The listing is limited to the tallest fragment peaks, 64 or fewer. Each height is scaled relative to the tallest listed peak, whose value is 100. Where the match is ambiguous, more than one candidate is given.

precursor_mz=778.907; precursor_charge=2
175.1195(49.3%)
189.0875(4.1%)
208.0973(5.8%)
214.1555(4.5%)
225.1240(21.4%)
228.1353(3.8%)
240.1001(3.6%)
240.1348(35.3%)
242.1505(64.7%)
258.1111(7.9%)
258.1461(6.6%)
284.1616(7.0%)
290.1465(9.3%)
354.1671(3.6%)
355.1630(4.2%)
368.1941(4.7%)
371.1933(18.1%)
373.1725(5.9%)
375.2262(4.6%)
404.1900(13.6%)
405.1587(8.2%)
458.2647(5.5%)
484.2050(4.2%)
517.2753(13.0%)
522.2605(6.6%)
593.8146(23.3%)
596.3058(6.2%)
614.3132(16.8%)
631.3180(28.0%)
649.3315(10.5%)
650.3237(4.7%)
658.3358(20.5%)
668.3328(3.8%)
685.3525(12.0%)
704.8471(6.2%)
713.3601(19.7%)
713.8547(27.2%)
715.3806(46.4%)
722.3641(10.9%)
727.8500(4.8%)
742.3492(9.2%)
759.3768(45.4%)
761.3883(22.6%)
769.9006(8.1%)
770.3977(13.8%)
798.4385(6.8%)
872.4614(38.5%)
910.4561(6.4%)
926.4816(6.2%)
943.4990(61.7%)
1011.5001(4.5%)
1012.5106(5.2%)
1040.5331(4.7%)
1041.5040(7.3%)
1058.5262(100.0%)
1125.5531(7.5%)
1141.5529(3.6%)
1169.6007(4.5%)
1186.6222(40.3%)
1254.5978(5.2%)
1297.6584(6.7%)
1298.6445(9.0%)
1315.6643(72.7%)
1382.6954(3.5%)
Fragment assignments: y1 175.1195, y2 290.1465, y3 404.1900, y4 517.2753, y5 631.3180, y6 759.3768, y7 872.4614, y8 943.4990, y9 1058.5262, y10 1186.6222, y10 2+ 593.8146, y11 1315.6643, y11 2+ 658.3358, y12 2+ 722.3641, b2 242.1505, b3 371.1933, b5 614.3132, b6 685.3525, b7 798.4385, b9 1040.5331, b12 1382.6954, y6-NH3 742.3492, y9-NH3 1041.5040, y10-NH3 1169.6007, y11-H2O 1297.6584, y11-NH3 1298.6445, y11-H2O 2+ 649.3315, y12-H2O 2+ 713.3601, y12-NH3 2+ 713.8547, b2-NH3 225.1240, b3-NH3 354.1671, b5-H2O 596.3058, b6-NH3 668.3328, a2 214.1555, precursor-H2O 2+ 769.9006, precursor-NH3 2+ 770.3977, NL internal 228.1353, QE-H2O internal 240.1001, EK-H2O internal 240.1348, QE internal 258.1111, EK internal 258.1461, EKD-H2O internal 355.1630, EKD internal 373.1725
Best hit: LQEKDALQNLNDR
Chance of being right: 99%
Formula: C64H109N21O24
Calculated monoisotopic mass: 1555.7954 Da
Matched intensity: 83%
Cleavages seen: 12 of 12
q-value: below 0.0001
Protein's organism: Bombyx mori
Neutral mass: 1555.799 Da
Residues the ladder does not order: none

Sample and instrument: Material from Bombyx mori was analysed. The sample: material: whole animal; time: pupa, day 3 post-pupation; stage: pupa. The enzyme used for digestion was trypsin. Instrument = Orbitrap Exploris 480; fragmentation = HCD.